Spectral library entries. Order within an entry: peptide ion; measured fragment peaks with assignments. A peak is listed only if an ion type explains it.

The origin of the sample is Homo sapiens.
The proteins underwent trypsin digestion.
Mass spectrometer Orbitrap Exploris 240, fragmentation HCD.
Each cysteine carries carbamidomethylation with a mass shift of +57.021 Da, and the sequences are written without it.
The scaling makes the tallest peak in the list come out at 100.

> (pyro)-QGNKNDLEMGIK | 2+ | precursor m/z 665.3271
102.055	7	immonium E
104.053	13	immonium M
129.102	100	y1-H2O
130.086	47	y1-NH3
147.113	71	y1
260.196	12	y2
283.104	6	b3
317.218	33	y3
393.188	8	b4-H2O
394.169	10	b4-NH3
411.198	10	b4
448.258	35	y4
507.230	9	b9²⁺
508.214	17	b5-NH3
524.276	10	y9²⁺
525.237	14	b5
577.302	7	y5
623.236	9	b6-NH3
640.264	26	b6
656.813	32	p-NH3²⁺
690.380	16	y6
736.313	7	b7-NH3
805.406	35	y7
865.364	11	b8-NH3
882.386	14	b8
919.457	34	y8
1053.426	11	b10-NH3
Match probability: 99%

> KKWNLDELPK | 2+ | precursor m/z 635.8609
101.108	8	a1
129.102	100	y1-H2O
130.086	11	y1-NH3
147.112	24	y1
159.091	24	immonium W
226.154	22	y2-H2O
240.171	5	b2-NH3
244.165	88	y2
257.197	11	b2
357.250	9	y3
472.202	6	internal NLDE
486.293	11	y4
571.810	14	y9²⁺
601.317	6	y5
627.349	5	p-NH3²⁺
714.398	5	y6
785.431	6	b6
828.445	12	y7
914.478	7	b7
1014.524	34	y8
1027.554	24	b8
1142.623	7	y9
Match probability: 99%

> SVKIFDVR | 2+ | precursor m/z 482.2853
112.087	4	immonium R-NH3
120.081	21	immonium F
159.113	51	a2
175.119	30	y1
187.107	6	b2
257.160	5	y2-NH3
274.187	100	y2
380.720	5	y6-NH3²⁺
389.236	12	y6²⁺
410.276	4	b4-H2O
428.285	6	b4
504.280	10	internal KIFD
536.282	25	y4
649.366	38	y5
690.378	4	b6
777.459	26	y6
Match probability: 99%

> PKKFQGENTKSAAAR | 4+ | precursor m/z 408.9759
101.071	5	immonium Q
120.081	18	immonium F
131.082	9	internal SA-CO
141.066	6	internal SA-H2O
158.092	10	y1-NH3
159.076	9	internal SA
175.119	25	y1
186.088	7	internal QG
226.155	16	b2
229.129	10	y2-NH3
230.114	6	internal SAA
246.157	7	y2
300.167	7	y3-NH3
317.193	27	y3
388.231	32	y4
457.252	8	y5-H2O
475.262	100	y5
493.759	7	y10-H2O²⁺
502.760	6	y10²⁺
603.359	8	y6
640.322	7	y12²⁺
Match probability: 98%